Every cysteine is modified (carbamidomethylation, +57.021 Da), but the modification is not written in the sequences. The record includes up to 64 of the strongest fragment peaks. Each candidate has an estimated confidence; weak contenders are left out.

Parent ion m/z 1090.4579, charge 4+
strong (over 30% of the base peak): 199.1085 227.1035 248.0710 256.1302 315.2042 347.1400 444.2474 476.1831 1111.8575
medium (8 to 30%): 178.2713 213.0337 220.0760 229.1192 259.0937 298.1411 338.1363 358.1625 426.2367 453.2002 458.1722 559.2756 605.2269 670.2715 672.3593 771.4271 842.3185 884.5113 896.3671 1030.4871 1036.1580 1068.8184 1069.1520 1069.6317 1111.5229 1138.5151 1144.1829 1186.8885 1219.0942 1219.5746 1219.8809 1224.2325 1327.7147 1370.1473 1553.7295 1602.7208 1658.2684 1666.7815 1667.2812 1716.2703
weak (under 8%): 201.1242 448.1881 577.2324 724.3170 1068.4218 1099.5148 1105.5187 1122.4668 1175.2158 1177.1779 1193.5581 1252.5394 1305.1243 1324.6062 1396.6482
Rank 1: no reliable match

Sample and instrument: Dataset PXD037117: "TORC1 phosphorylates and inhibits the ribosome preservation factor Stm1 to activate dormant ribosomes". The study's record names Saccharomyces cerevisiae and Homo sapiens. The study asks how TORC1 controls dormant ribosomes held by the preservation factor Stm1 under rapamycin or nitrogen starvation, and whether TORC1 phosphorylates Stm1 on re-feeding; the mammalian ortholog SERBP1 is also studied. Conditions of this sample: extract: phosphopeptides (Fe(III)-IMAC enrichment). Instrument used: Orbitrap Fusion Lumos.